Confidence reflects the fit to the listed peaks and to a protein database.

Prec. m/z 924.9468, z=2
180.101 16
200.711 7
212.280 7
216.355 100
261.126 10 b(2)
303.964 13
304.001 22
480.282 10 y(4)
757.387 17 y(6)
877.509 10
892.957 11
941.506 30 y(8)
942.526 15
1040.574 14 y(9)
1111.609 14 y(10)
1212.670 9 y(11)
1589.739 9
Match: LM[Oxidation]NDM[Oxidation]TAVALNYGIYK [probable, 90%]
Elemental formula: C81H129N19O26S2
Precursor error: -0.4 ppm
Backbone bonds with an ion: 7 of 15
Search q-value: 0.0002
Precursor neutral mass: 1847.879 Da
Residues the ladder does not order: L1-M2, N3-M5, A9-L10, N11-Y12, G13-K16

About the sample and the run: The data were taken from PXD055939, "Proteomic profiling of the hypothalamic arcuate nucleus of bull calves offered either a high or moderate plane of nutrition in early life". Sample source (organism): Bos taurus. Sample conditions: material: hypothalamic arcuate nucleus. The sample was digested using trypsin. Instrument used: Q Exactive HF. Fragmentation used: HCD.